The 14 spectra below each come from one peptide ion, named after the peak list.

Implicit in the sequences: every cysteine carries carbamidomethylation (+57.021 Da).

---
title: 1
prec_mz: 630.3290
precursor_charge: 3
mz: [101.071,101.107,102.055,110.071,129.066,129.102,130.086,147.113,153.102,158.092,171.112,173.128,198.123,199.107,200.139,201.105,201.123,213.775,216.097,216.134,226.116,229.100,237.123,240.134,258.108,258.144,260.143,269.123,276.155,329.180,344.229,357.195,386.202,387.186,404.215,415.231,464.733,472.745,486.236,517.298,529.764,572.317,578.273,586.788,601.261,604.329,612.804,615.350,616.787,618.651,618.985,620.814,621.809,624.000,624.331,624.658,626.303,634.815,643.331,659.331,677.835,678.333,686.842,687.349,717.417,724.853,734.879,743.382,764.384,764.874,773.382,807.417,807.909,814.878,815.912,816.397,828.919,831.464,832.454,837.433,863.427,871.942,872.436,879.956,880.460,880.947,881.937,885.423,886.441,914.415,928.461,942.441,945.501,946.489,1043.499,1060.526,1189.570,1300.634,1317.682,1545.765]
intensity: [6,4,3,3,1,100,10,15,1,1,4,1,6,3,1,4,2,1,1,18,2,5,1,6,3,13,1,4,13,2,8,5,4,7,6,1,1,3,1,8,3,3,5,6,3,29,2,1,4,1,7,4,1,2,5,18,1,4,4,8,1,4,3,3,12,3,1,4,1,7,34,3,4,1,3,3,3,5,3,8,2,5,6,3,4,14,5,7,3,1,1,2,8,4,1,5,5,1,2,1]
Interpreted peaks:
ion	m/z
y1	147.11
y2	276.16
y3	404.22
y4	517.30
y5	604.33
y6	717.42
y7	831.46
y8	945.50
y9	1060.53
y10	1189.57
y11	1317.68
y11^2	659.33
y12^2	724.85
y13	1545.77
y13^2	773.38
y14^2	837.43
y15^2	880.95
b2	216.13
b3	344.23
b5	572.32
b7^2	415.23
b8^2	472.75
b9^2	529.76
b10^2	586.79
b11^2	643.33
b12^2	686.84
b13^2	743.38
b14^2	807.42
b15^2	871.94
y1-H2O	129.10
y1-NH3	130.09
y2-H2O	258.14
y3-H2O	386.20
y3-NH3	387.19
y8-NH3	928.46
y8-NH3^2	464.73
y9-NH3	1043.50
y11-NH3	1300.63
y13-H2O^2	764.38
y13-NH3^2	764.87
y14-NH3^2	828.92
y15-NH3^2	872.44
b2-H2O	198.12
b2-NH3	199.11
b10-NH3^2	578.27
b11-NH3^2	634.82
b12-H2O^2	677.84
b12-NH3^2	678.33
b13-NH3^2	734.88
b15-NH3^2	863.43
a1	101.11
precursor-H2O^3	624.33
precursor-NH3^3	624.66
int LS-CO	173.13
int PM-CO	201.11
int LS	201.12
int PM	229.10
int QE	258.11
int MK	260.14
int SLQ	329.18
int KPM	357.20
int PMKE	486.24
int PMKED	601.26
imm. Q	101.07
imm. E	102.06
b12^2 iso1	687.35
Best hit: KSKPMKEDNNLSLQEK
Probability: 99%
Competing matches: none
PTMs: none
Share of listed intensity explained: 84%

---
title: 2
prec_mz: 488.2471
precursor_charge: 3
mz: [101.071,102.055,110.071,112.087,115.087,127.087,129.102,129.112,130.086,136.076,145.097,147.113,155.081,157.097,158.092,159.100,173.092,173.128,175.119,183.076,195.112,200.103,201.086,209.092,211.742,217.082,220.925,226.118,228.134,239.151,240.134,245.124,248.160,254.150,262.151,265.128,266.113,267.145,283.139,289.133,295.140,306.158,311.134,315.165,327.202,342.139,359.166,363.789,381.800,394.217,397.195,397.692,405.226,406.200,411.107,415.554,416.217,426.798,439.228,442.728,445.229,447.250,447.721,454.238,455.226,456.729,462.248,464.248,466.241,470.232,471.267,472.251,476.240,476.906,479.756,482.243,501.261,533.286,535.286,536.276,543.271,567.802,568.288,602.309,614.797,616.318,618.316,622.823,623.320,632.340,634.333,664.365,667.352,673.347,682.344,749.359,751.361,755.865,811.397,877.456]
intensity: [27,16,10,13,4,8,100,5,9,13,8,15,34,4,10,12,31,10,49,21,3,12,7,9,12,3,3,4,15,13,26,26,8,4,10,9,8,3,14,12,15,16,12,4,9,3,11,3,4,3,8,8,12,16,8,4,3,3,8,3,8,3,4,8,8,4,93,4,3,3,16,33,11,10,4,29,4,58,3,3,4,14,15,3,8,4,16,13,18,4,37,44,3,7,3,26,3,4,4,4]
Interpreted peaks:
ion	m/z
y1	175.12
y2	306.16
y3	405.23
y4	462.25
y5	533.29
y5^2	267.15
y6	634.33
y7	749.36
y8	877.46
y8^2	439.23
y10^2	567.80
y12^2	667.35
b2	201.09
y1-NH3	158.09
y2-NH3	289.13
y4-NH3	445.23
y6-H2O	616.32
y11-H2O^2	622.82
y11-NH3^2	623.32
b2-H2O	183.08
b3-H2O	311.13
b7-H2O	811.40
b7-H2O^2	406.20
b8-H2O^2	456.73
a1	102.06
a2	173.09
precursor-H2O^3	482.24
int GV-CO	129.10
int GV	157.10
int AQ	200.10
int DT	217.08
int AGV	228.13
imm. Q	101.07
imm. R-NH3	112.09
imm. R	129.11
Best hit: EAQKEKDTAGVMR
Probability: 99%
Competing matches: none
PTMs: none
Share of listed intensity explained: 54%

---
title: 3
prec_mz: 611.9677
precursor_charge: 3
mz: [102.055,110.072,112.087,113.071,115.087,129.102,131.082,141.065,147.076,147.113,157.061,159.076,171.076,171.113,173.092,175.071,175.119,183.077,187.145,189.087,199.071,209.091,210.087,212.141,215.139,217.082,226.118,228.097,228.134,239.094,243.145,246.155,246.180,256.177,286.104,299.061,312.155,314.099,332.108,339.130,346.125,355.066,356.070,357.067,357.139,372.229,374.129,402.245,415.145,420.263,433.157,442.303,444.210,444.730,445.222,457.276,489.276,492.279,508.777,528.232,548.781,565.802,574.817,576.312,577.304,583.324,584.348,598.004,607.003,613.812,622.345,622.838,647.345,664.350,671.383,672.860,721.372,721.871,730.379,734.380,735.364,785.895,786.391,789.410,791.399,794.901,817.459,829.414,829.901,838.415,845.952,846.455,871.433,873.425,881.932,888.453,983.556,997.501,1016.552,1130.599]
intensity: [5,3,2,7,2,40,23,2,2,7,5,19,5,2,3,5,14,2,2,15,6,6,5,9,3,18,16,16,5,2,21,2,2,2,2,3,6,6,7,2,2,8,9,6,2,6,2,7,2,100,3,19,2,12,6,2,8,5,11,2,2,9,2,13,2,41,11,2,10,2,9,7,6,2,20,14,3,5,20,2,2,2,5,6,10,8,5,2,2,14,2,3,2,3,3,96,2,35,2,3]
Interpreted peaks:
ion	m/z
y1	175.12
y2	246.16
y4	402.25
y5	489.28
y6	576.31
y7	647.35
y8	734.38
y9	791.40
y10	888.45
y10^2	444.73
y11	1016.55
y11^2	508.78
y12	1130.60
y12^2	565.80
y13^2	622.35
y14^2	672.86
y15^2	730.38
y16^2	794.90
y17^2	838.42
y18^2	881.93
b2	159.08
y10-NH3	871.43
y14-NH3^2	664.35
y15-H2O^2	721.37
y15-NH3^2	721.87
y16-H2O^2	785.90
y16-NH3^2	786.39
y17-H2O^2	829.41
y17-NH3^2	829.90
y18-NH3^2	873.43
b2-H2O	141.07
b3-H2O	228.10
b4-H2O	357.14
a2	131.08
int GVA	228.13
int SED-H2O	314.10
int SED	332.11
int EDT	346.13
int SEDT	433.16
int DTLN	444.21
int TLNK	457.28
imm. E	102.06
imm. R-NH3	112.09
Best hit: ASSEDTLNKPGSASSGVAR
Probability: 99%
Competing matches: none
PTMs: none
Share of listed intensity explained: 43%

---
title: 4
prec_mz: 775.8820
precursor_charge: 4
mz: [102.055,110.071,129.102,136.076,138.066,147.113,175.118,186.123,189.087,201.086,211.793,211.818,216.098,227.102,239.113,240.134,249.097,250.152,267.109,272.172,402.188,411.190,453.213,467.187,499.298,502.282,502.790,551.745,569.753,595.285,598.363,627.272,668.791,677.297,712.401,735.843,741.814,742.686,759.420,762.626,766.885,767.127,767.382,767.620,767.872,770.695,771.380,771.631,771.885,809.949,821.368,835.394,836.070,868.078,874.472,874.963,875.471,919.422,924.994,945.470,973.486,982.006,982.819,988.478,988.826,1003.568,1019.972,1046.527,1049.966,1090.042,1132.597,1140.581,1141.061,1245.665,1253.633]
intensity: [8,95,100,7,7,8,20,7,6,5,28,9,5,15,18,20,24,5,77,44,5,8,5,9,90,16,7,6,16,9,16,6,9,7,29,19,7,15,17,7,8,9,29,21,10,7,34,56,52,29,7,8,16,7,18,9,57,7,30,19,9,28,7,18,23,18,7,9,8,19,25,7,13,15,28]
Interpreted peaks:
ion	m/z
y1	175.12
y4	499.30
y4^2	250.15
y5	598.36
y6	712.40
y7	875.47
y8	1003.57
y8^2	502.28
y9	1132.60
y13^2	759.42
y14^2	809.95
y15^2	874.47
y16^2	924.99
y17^2	982.01
y18^2	1046.53
y19^2	1090.04
y20^2	1140.58
y22^2	1253.63
y22^3	836.07
y25^3	945.47
y26^3	988.48
b2	267.11
b4	467.19
b5	595.29
b7	821.37
b7^2	411.19
b10^2	569.75
b12^2	677.30
b13^2	741.81
b20^3	742.69
b23^3	868.08
y17-NH3^2	973.49
b2-H2O	249.10
b7-H2O^2	402.19
b12-NH3^2	668.79
b17-H2O^2	919.42
a2	239.11
precursor-H2O^4	771.38
precursor-NH3^4	771.63
int GK	186.12
int TS	189.09
int EA	201.09
int NT	216.10
int PE	227.10
imm. E	102.06
imm. H	110.07
imm. Y	136.08
precursor-NH3^4 iso1	771.89
Best hit: HEAEKPETSENTETSGKIEKYNVPLNR
Probability: 99%
Competing matches: none
PTMs: none
Share of listed intensity explained: 70%

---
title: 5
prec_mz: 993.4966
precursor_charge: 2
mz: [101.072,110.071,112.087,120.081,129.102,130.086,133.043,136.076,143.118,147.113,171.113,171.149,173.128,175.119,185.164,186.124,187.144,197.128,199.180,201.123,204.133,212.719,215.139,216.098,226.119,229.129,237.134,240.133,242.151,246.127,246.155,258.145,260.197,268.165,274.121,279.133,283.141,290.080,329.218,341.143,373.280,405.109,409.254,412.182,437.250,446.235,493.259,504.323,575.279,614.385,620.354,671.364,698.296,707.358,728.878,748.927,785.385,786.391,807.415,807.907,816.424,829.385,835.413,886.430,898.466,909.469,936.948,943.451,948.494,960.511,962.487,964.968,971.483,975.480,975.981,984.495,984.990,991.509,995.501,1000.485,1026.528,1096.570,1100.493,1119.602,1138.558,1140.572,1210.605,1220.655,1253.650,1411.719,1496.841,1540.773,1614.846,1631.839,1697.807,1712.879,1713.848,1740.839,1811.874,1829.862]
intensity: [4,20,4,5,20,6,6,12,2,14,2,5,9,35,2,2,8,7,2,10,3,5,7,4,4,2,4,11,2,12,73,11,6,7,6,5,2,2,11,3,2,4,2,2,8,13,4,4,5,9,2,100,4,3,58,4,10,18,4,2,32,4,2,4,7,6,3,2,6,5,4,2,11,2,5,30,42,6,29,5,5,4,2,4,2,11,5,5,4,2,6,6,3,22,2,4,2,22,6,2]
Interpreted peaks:
ion	m/z
y1	175.12
y2	246.16
y4	446.24
y5	575.28
y12^2	671.36
y13^2	728.88
y14^2	786.39
y16^2	886.43
y17^2	936.95
b2	215.14
b8	829.39
b13	1411.72
b16	1740.84
b17	1811.87
y2-NH3	229.13
y7-NH3	785.39
y8-NH3	898.47
y9-NH3	1026.53
y10-NH3	1140.57
y11-NH3	1253.65
b2-H2O	197.13
b3-H2O	268.17
b7-H2O	698.30
a2	187.14
precursor-H2O^2	984.50
precursor-NH3^2	984.99
int QI	242.15
imm. Q	101.07
imm. R-NH3	112.09
Best hit: LTAEDDALNQIAREAEAR
Probability: 99%
Competing matches: none
PTMs: none
Share of listed intensity explained: 53%

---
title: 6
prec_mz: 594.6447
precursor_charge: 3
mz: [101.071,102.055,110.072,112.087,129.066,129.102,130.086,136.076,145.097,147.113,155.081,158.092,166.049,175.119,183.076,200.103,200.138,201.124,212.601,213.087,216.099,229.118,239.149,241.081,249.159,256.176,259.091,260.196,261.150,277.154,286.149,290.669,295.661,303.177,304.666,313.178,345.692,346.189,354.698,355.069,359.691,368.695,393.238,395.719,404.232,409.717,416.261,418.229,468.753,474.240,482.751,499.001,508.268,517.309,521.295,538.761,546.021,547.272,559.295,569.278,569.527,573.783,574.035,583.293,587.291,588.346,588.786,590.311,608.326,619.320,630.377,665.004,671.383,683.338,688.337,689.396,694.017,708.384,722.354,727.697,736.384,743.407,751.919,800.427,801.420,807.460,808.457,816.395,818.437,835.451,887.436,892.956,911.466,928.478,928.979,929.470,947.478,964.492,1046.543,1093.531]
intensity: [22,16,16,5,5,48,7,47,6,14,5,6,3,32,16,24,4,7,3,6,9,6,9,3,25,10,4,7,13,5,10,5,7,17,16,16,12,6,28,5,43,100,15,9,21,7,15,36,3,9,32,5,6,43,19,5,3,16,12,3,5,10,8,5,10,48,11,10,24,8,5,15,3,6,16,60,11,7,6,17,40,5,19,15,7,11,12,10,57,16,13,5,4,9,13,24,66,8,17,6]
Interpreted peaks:
ion	m/z
y1	175.12
y2	303.18
y3	416.26
y4	517.31
y5	588.35
y6	689.40
y7	818.44
y7^2	409.72
y8	947.48
y8^2	474.24
y9	1046.54
b2	256.18
b3	393.24
b4	521.30
b4^2	261.15
b5	608.33
b5^2	304.67
b6	736.38
b6^2	368.70
b7	835.45
b7^2	418.23
b8	964.49
b8^2	482.75
b9	1093.53
b9^2	547.27
y1-NH3	158.09
y2-NH3	286.15
y6-H2O	671.38
y7-H2O	800.43
y8-H2O	929.47
b2-NH3	239.15
b5-H2O	590.31
b5-H2O^2	295.66
b6-H2O^2	359.69
b9-NH3^2	538.76
b10-H2O^2	588.79
a6	708.38
a7	807.46
int VE-CO	201.12
int QS	216.10
int VE	229.12
int EE-H2O	241.08
int EE	259.09
imm. Q	101.07
imm. E	102.06
imm. H	110.07
imm. R-NH3	112.09
Best hit: VRHQSQVEETATLQR
Probability: 99%
Competing matches: none
PTMs: none
Share of listed intensity explained: 62%

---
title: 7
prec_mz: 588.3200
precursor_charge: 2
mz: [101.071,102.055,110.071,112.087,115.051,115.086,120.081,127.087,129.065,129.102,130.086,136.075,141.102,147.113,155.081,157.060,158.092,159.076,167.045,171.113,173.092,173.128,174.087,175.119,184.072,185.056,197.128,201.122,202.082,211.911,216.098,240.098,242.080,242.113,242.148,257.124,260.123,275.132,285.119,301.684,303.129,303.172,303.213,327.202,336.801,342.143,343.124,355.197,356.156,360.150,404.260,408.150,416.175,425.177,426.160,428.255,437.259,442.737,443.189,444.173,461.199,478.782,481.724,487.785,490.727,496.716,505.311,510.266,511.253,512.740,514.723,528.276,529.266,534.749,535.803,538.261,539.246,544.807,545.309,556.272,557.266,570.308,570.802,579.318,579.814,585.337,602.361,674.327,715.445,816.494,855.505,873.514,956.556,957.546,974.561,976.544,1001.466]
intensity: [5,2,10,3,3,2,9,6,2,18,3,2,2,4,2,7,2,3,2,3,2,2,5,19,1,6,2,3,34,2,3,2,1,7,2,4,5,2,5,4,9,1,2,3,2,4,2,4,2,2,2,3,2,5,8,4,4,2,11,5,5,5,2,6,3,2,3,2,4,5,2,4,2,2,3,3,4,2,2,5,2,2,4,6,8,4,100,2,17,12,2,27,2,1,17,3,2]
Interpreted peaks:
ion	m/z
y1	175.12
y2	303.21
y3	404.26
y4	505.31
y5	602.36
y5^2	301.68
y6	715.45
y7	816.49
y8	873.51
y8^2	437.26
y9	974.56
y9^2	487.79
y10^2	544.81
b2	202.08
b3	303.13
b4	360.15
b5	461.20
y1-NH3	158.09
y5-NH3	585.34
y8-H2O	855.51
y8-H2O^2	428.26
y9-H2O	956.56
y9-H2O^2	478.78
y10-H2O^2	535.80
b2-H2O	184.07
b2-NH3	185.06
b3-H2O	285.12
b4-H2O	342.14
b4-NH3	343.12
b5-H2O	443.19
b5-NH3	444.17
b6-H2O	556.27
a2	174.09
a3	275.13
precursor-H2O^2	579.32
precursor-NH3^2	579.81
int TG	159.08
int NT	216.10
int TGT-H2O	242.11
int TGT	260.12
imm. R-NH3	112.09
y10^2 iso1	545.31
Best hit: SNTGTIPTTKR
Probability: 99%
Competing matches: none
PTMs: none
Share of listed intensity explained: 67%

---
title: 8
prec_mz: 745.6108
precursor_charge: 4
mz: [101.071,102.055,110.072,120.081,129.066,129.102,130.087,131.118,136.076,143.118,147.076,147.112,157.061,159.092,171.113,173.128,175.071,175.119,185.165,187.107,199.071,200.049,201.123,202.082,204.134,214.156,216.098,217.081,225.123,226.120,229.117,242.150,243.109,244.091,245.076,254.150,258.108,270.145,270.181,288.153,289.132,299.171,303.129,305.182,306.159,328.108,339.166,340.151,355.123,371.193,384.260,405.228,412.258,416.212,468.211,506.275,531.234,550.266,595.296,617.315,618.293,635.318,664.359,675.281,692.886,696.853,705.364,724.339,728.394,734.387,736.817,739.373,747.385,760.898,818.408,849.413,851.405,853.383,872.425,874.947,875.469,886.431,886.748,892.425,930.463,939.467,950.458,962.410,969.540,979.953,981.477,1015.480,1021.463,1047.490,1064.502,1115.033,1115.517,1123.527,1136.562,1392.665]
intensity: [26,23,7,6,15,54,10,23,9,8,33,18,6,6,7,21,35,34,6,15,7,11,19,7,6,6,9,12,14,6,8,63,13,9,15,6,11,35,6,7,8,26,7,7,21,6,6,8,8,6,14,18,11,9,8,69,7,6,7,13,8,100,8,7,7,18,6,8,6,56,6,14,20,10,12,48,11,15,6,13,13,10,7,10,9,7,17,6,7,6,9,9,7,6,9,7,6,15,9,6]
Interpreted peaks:
ion	m/z
y1	175.12
y2	306.16
y3	405.23
y4	506.28
y5	635.32
y6	734.39
y7	849.41
y8	950.46
y9	1064.50
b2	175.07
b3	288.15
b4	416.21
b18^2	1015.48
b20^2	1123.53
y2-NH3	289.13
y5-NH3	618.29
b2-H2O	157.06
b3-H2O	270.15
a2	147.08
int LQE	371.19
imm. Q	101.07
imm. E	102.06
Best hit: SSLQENLDLKDKQASEENTDVETVMR
Probability: 90%
Competing matches: none
PTMs: none
Share of listed intensity explained: 41%

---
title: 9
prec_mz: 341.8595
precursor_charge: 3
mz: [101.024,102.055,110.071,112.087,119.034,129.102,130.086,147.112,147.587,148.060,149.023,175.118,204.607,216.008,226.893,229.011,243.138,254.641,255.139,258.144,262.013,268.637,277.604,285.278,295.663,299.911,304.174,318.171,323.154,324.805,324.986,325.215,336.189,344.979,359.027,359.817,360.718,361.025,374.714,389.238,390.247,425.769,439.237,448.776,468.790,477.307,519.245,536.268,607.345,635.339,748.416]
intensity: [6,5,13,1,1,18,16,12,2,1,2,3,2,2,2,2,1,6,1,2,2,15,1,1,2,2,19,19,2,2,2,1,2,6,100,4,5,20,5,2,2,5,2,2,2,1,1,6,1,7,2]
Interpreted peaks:
ion	m/z
y1	147.11
y3	389.24
b2^2	147.59
b3^2	204.61
b4	536.27
b4^2	268.64
b5	635.34
b5^2	318.17
b6	748.42
b6^2	374.71
b7^2	439.24
y1-H2O	129.10
y1-NH3	130.09
y2-H2O	258.14
b4-NH3	519.25
precursor-NH3^3	336.19
imm. E	102.06
imm. H	110.07
imm. R-NH3	112.09
Best hit: HRNQVLEK
Probability: 99%
Competing matches: none
PTMs: none
Share of listed intensity explained: 38%

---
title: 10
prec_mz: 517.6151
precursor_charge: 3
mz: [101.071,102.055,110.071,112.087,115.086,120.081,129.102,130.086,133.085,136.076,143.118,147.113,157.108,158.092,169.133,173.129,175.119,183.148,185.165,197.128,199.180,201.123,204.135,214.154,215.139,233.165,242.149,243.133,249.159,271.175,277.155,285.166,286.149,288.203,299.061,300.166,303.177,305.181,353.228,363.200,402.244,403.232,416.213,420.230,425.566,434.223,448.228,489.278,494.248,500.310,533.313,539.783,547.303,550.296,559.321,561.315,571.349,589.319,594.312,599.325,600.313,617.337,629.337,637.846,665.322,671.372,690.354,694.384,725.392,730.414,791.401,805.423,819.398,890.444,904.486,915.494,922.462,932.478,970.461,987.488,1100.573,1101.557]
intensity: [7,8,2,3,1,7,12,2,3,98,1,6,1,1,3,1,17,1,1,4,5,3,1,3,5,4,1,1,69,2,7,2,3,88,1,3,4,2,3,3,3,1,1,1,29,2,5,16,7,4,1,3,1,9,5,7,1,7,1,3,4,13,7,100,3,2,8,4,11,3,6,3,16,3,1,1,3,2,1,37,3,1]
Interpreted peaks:
ion	m/z
y1	175.12
y2	288.20
y3	403.23
y4	550.30
y5	665.32
y7	922.46
y8^2	539.78
y9^2	589.32
y10^2	637.85
y10^3	425.57
y11^2	694.38
b2	277.16
y1-H2O	157.11
y1-NH3	158.09
y2-NH3	271.18
y10-NH3^2	629.34
a2	249.16
int PV-CO	169.13
int PV	197.13
int PVR	353.23
int PVRKED	725.39
imm. E	102.06
imm. R-NH3	112.09
imm. F	120.08
imm. Y	136.08
Best hit: YLPVRKEDFDLR
Probability: 99%
Competing matches: none
PTMs: none
Share of listed intensity explained: 67%

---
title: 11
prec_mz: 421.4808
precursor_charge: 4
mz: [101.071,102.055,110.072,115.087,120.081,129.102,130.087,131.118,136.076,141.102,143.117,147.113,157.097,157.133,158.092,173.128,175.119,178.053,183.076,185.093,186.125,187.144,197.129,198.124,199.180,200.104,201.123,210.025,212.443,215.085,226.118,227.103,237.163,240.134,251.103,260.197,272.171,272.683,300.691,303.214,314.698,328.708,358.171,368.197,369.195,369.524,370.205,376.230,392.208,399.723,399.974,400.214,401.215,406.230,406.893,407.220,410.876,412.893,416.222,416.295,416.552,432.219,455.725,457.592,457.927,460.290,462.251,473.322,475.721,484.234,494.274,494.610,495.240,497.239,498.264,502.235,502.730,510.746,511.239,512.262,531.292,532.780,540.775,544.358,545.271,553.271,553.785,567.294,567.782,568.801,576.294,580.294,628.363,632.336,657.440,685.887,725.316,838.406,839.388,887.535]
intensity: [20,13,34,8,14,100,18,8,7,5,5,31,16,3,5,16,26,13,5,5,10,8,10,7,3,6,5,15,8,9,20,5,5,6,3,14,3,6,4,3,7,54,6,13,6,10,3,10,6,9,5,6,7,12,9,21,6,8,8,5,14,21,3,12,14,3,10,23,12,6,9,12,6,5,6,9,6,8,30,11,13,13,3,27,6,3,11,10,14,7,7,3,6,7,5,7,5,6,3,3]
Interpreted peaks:
ion	m/z
y1	175.12
y2	303.21
y3	416.30
y4	473.32
y4^2	237.16
y5	544.36
y5^2	272.68
y6	657.44
y8	887.54
y12^2	685.89
y12^3	457.59
y14^4	399.72
b2	185.09
y1-NH3	158.09
a2	157.10
imm. Q	101.07
imm. E	102.06
y14^4 iso1	399.97
y12^3 iso1	457.93
Best hit: SPQPEEKETLAGLKR
Probability: 90%
Competing matches: none
PTMs: none
Share of listed intensity explained: 19%

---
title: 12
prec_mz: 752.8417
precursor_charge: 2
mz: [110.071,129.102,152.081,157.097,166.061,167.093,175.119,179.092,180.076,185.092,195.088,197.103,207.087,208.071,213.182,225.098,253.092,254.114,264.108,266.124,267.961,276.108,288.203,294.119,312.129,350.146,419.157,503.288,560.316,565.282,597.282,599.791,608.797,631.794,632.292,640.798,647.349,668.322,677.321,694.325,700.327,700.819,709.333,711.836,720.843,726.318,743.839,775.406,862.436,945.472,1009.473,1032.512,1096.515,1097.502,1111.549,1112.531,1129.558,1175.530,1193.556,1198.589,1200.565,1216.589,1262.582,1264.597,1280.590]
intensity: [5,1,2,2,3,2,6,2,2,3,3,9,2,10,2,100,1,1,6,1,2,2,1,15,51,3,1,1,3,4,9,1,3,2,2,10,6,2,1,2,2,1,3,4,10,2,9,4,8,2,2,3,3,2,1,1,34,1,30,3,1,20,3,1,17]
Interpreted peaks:
ion	m/z
y1	175.12
y2	288.20
y5	560.32
y6	647.35
y7	775.41
y8	862.44
y9	1009.47
y10	1096.52
y11	1193.56
y11^2	597.28
y12	1280.59
y12^2	640.80
y13^2	709.33
b2	225.10
b3	312.13
y9-CH4SO	945.47
y10-CH4SO	1032.51
y11-CH4SO	1129.56
y11-CH4SO^2	565.28
y12-CH4SO	1216.59
y12-H2O	1262.58
y12-CH4SO^2	608.80
y12-H2O^2	631.79
y13-H2O^2	700.33
y13-NH3^2	700.82
b2-H2O	207.09
b3-H2O	294.12
a2	197.10
precursor-CH4SO^2	720.84
precursor-H2O^2	743.84
int SP-CO	157.10
int SP	185.09
int SPSM[Oxidation]	419.16
imm. H	110.07
y12-H2O^2 iso1	632.29
Best hit: SHSPSM[Oxidation]SQSGSQLR
Probability: 99%
Competing matches: none
PTMs: oxidation on M6
Share of listed intensity explained: 85%

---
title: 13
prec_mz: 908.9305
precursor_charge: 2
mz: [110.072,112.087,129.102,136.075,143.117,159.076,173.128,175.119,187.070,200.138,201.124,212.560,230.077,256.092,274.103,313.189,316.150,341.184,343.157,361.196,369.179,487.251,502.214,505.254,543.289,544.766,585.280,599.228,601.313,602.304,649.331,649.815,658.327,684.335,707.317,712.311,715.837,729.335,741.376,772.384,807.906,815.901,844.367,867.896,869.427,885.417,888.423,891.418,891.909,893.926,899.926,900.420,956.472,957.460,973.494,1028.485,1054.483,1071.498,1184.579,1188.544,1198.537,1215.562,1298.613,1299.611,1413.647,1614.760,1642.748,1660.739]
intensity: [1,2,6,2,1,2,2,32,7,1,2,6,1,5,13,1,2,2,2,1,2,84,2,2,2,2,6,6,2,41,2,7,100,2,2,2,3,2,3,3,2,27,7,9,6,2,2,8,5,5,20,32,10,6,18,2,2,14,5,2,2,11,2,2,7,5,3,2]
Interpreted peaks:
ion	m/z
y1	175.12
y2	361.20
y4	505.25
y5	602.30
y8	973.49
y8^2	487.25
y9^2	544.77
y10^2	601.31
y11^2	658.33
y12^2	715.84
y13^2	772.38
y14^2	815.90
b2	187.07
b3	274.10
b5	502.21
b7	729.34
b8	844.37
b11	1215.56
b15	1642.75
y5-NH3	585.28
y6-NH3	741.38
y7-NH3	869.43
y8-NH3	956.47
y9-NH3	1071.50
y10-NH3	1184.58
y11-NH3	1298.61
y11-H2O^2	649.33
y11-NH3^2	649.82
y12-NH3	1413.65
y12-NH3^2	707.32
b3-H2O	256.09
b4-H2O	369.18
b6-NH3	599.23
b7-NH3	712.31
b11-NH3	1198.54
a2	159.08
precursor-H2O^2	899.93
precursor-NH3^2	900.42
int SL-CO	173.13
int SL	201.12
int DN	230.08
int SLD	316.15
imm. R-NH3	112.09
y11-NH3 iso1	1299.61
Best hit: GESLDNLDSQRPGSWR
Probability: 99%
Competing matches: none
PTMs: none
Share of listed intensity explained: 87%

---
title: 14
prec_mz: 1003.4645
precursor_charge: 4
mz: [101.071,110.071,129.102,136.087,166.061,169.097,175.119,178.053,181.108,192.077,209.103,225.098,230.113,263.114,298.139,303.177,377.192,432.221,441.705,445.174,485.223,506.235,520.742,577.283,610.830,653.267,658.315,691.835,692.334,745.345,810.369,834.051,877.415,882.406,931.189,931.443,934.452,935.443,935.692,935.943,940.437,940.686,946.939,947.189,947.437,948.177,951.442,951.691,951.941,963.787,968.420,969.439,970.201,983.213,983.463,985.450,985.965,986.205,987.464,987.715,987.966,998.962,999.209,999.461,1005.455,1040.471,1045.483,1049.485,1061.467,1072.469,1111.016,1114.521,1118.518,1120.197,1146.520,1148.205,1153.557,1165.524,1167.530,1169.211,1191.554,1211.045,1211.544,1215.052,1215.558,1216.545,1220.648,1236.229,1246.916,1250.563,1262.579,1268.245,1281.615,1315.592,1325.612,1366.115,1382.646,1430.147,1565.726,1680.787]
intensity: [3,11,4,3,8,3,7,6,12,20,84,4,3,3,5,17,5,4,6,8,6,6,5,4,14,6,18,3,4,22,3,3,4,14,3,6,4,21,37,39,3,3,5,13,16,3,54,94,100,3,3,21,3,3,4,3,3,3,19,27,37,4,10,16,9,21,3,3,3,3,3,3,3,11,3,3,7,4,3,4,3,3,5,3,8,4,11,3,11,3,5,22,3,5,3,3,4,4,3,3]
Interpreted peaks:
ion	m/z
y1	175.12
y2	303.18
y3	432.22
y5	658.32
y6	745.35
y7	882.41
y7^2	441.71
y8	969.44
y8^2	485.22
y9	1040.47
y9^2	520.74
y10	1153.56
y10^2	577.28
y11	1281.62
y12^2	691.84
y17^2	934.45
y21^2	1191.55
y26^3	963.79
y30^3	1120.20
y31^3	1169.21
y34^3	1268.25
y34^4	951.44
b2	209.10
b4	377.19
b5	506.24
b6	653.27
b19^2	1072.47
b21^2	1165.52
b22^2	1215.05
b22^3	810.37
b23^2	1250.56
b23^3	834.05
b31^3	1118.52
y14-NH3	1565.73
y18-NH3^2	983.46
a2	181.11
precursor-CH4SO^4	987.46
precursor-H2O^4	998.96
precursor-NH3^4	999.21
int PAE	298.14
int PAEM[Oxidation]	445.17
imm. Q	101.07
imm. H	110.07
y12^2 iso1	692.33
y34^4 iso1	951.69
y34^4 iso2	951.94
precursor-CH4SO^4 iso1	987.72
precursor-CH4SO^4 iso2	987.97
precursor-NH3^4 iso1	999.46
b22^2 iso1	1215.56
Best hit: AHPAEM[Oxidation]PKEDSTTFANREDSVVAETQLASHSPEEQR
Probability: 99%
Competing matches: none
PTMs: oxidation on M6
Share of listed intensity explained: 69%

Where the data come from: Source organism: Mus musculus. Proteins were digested with trypsin. These spectra were measured on Q Exactive.